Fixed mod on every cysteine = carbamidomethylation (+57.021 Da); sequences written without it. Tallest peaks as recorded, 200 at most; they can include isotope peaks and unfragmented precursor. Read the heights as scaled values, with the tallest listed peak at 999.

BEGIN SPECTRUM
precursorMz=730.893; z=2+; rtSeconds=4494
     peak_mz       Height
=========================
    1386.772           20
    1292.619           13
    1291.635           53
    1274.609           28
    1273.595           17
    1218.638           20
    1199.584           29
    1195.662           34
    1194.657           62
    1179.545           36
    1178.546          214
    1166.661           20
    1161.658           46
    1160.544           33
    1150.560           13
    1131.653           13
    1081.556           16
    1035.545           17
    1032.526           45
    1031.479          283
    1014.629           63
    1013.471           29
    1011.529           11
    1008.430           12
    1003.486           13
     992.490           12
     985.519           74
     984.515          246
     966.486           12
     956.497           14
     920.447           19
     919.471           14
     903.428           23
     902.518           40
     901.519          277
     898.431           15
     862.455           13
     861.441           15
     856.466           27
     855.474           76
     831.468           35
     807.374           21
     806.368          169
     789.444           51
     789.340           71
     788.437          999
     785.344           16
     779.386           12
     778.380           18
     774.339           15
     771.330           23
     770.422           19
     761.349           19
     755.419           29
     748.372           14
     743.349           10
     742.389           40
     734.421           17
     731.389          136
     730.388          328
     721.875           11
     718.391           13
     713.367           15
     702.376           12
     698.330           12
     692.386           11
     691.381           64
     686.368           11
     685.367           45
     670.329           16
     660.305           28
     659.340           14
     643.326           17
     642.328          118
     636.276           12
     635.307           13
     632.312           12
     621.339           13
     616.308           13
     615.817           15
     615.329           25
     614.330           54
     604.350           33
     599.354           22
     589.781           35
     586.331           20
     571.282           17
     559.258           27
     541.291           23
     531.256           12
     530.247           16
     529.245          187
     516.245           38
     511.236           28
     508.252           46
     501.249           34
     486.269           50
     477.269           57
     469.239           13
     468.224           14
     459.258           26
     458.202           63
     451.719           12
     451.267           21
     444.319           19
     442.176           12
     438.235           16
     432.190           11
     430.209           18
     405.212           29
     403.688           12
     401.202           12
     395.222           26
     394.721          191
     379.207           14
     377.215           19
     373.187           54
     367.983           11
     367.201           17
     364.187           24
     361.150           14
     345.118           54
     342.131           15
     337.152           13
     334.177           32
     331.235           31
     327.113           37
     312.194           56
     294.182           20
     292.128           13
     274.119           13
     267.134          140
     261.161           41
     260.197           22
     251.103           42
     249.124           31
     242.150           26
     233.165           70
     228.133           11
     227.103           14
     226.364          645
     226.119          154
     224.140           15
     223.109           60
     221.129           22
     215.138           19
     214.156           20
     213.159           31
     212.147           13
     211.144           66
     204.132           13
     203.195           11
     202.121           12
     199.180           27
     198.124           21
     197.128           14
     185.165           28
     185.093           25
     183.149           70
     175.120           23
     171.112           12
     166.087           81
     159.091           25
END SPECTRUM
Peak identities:
166.087 y1+ +F
267.134 y2+ +T
251.103 b2+ +SY
364.187 b3+ +L
477.269 b4+ +I
614.330 b5+ +H
685.367 b6+ +A
742.389 b7+ +G
855.474 b8+ +L
984.515 b9+ +E
541.291 b10++ +P
1194.657 b11+ +L
249.124 y2-H2O+
459.258 b4-H2O+
223.109 a2+
586.331 a5+
1166.661 a11+
615.329 b5+ isotope
686.368 b6+ isotope
985.519 b9+ isotope
1195.662 b11+ isotope
Best hit: SYLIHAGLEPLTF
Posterior probability: 99%
Modifications: none | Chemical formula: C70H105N15O19 | Calculated mass: 1459.7711 Da | Intensity explained: 15% | Cleavages seen: 11 of 12 | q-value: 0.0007 | Protein: Supervillin (SVIL, O95425) | Position in protein: 2103-2115 | Observed mass: 1459.771 Da | Peptide ends: one end was not made by the enzyme

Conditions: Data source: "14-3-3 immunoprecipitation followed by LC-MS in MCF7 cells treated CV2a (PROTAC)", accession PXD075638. Origin (species): Homo sapiens. Conditions of this sample: strain: MCF7; material: cells; extract: pan-14-3-3 immunoprecipitation. The protease used was trypsin. Spectra were recorded on Orbitrap Exploris 480 using HCD fragmentation.